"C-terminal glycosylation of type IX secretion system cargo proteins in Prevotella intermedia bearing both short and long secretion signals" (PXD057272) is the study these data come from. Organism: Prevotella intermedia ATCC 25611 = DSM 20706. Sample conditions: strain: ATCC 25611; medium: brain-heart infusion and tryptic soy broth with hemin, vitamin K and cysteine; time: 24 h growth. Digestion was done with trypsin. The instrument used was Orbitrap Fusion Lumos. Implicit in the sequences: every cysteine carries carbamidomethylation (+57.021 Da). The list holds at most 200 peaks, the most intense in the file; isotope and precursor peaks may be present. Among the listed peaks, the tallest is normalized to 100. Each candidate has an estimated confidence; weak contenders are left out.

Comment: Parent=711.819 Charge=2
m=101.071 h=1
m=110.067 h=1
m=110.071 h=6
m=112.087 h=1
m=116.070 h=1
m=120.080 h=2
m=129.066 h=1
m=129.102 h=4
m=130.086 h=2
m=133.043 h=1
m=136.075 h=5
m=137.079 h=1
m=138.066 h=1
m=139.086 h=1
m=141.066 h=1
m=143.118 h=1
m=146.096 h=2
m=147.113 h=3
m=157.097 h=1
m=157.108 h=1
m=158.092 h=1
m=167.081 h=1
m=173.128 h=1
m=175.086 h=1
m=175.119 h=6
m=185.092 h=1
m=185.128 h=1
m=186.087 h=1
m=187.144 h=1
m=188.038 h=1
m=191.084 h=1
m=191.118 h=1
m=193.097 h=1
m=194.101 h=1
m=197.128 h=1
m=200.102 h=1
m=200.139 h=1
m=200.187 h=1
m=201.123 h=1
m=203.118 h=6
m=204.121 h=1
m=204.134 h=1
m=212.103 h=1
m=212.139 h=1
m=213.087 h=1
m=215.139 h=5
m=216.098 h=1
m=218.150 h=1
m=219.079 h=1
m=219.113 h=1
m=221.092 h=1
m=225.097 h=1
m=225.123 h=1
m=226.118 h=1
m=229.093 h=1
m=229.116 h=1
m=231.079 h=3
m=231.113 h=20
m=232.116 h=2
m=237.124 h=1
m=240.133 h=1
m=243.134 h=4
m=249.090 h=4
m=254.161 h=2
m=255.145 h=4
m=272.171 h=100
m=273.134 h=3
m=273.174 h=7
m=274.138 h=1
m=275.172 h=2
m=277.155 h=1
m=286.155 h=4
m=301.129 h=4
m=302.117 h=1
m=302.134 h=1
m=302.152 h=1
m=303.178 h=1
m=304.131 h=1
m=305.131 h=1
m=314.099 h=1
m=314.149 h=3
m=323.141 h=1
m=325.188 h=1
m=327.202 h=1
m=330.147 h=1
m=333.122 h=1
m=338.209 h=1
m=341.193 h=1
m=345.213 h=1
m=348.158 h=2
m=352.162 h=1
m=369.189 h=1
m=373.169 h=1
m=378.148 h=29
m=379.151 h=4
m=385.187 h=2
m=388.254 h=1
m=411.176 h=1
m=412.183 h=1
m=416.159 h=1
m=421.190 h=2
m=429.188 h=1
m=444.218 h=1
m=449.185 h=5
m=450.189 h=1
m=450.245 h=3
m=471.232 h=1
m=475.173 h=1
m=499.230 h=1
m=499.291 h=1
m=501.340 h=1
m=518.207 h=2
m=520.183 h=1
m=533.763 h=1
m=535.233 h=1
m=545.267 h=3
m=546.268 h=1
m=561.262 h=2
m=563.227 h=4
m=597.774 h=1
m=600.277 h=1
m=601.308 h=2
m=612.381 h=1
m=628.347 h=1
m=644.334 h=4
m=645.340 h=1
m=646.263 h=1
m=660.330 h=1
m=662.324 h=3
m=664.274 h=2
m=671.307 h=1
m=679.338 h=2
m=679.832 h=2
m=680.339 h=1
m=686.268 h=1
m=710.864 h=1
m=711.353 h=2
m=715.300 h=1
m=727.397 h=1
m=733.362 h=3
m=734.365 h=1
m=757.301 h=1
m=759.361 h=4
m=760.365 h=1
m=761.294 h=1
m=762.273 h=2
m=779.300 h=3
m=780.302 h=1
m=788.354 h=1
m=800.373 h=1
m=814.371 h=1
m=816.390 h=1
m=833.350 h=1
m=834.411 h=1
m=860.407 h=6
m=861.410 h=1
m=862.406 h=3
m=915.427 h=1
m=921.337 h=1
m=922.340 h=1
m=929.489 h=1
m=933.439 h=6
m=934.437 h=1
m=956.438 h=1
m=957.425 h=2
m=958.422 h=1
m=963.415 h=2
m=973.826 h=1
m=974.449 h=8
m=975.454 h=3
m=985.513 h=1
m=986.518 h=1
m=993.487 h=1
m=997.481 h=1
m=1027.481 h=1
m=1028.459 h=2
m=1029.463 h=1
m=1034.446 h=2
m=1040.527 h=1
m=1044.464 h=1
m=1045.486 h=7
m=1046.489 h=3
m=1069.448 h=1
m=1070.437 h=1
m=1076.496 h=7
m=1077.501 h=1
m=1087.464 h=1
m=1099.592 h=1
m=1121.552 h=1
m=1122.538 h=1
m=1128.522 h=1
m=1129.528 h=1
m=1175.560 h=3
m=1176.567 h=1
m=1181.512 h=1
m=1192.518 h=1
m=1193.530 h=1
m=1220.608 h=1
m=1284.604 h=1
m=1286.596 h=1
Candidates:
  (+26.02)-FGM(+15.99)ANTDVTGDPR (high, 90%)
Theoretical neutral mass: 1421.6245 Da
Explained intensity: 62%
Backbone bonds with an ion: 10 of 12
Neutral mass: 1421.623 Da
Residues the ladder does not order: F1-G2, G10-D11
Ion assignments: 112.087 R-NH3 immonium, 120.080 F immonium, 146.096 a1, 157.108 y1-H2O, 158.092 y1-NH3, 173.128 internal VT-CO, 175.119 y1, 185.092 internal DP-CO, 186.087 internal AN, 191.084 internal M(+15.99)A-CO, 201.123 internal VT, 203.118 a2, 204.121 a2 13C, 213.087 internal DP, 216.098 internal NT, 219.079 internal M(+15.99)A, 231.113 b2, 232.116 b2 13C, 254.161 y2-H2O, 255.145 y2-NH3, 272.171 y2, 273.174 y2 13C, 314.149 b3-CH4SO, 333.122 internal M(+15.99)AN, 369.189 y3-H2O, 373.169 internal DVTG, 378.148 b3, 379.151 b3 13C, 385.187 b4-CH4SO, 421.190 a4, 444.218 y4, 449.185 b4, 450.189 b4 13C, 499.230 b5-CH4SO, 535.233 a5, 545.267 y5, 546.268 y5 13C, 563.227 b5, 600.277 b6-CH4SO, 644.334 y6, 645.340 y6 13C, 646.263 b6-H2O, 664.274 b6, 715.300 b7-CH4SO, 759.361 y7, 760.365 y7 13C, 761.294 b7-H2O, 762.273 b7-NH3, 779.300 b7, 780.302 b7 13C, 814.371 b8-CH4SO, 860.407 y8, 861.410 y8 13C, 956.438 y9-H2O, 957.425 y9-NH3, 958.422 y9-NH3 13C, 974.449 y9, 975.454 y9 13C, 1027.481 y10-H2O, 1028.459 y10-NH3, 1029.463 y10-NH3 13C, 1045.486 y10, 1046.489 y10 13C, 1087.464 b11-CH4SO, 1128.522 y11-CH4SO, 1129.528 y11-CH4SO 13C, 1192.518 y11, 1193.530 y11 13C